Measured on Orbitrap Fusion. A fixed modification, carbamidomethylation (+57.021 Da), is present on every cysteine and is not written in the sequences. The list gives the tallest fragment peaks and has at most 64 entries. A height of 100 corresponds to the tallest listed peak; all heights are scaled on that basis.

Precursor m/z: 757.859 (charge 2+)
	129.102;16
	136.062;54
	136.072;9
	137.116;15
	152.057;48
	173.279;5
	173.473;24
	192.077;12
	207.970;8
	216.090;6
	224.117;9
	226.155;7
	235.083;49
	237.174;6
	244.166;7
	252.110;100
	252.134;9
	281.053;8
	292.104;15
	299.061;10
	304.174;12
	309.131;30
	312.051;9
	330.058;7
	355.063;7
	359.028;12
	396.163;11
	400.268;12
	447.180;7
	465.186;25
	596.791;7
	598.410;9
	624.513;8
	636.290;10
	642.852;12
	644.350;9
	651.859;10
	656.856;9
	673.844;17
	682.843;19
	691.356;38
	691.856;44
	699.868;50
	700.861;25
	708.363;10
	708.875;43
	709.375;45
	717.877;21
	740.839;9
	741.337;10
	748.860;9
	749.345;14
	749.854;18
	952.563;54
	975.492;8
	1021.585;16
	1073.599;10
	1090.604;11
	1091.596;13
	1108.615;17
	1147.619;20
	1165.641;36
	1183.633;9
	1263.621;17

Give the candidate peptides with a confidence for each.
NHGSS(ph)PEQVVRPK (confidence 0.98)

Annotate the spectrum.
129.102 (y1-H2O), 224.117 (a2), 226.155 (y2-H2O), 235.083 (b2-NH3), 244.166 (y2), 252.110 (b2), 292.104 (b3-NH3), 309.131 (b3), 396.163 (b4), 400.268 (y3), 465.186 (b5-H3PO4), 598.410 (y5), 636.290 (b11++), 651.859 (y12-H3PO4++), 708.875 (prec-H3PO4++), 709.375 (prec-H3PO4++ isotope), 748.860 (prec-H2O++), 749.345 (prec-NH3++), 749.854 (prec-NH3++ isotope), 952.563 (y8), 1021.585 (y9-H3PO4), 1108.615 (y10-H3PO4), 1165.641 (y11-H3PO4), 1263.621 (y11)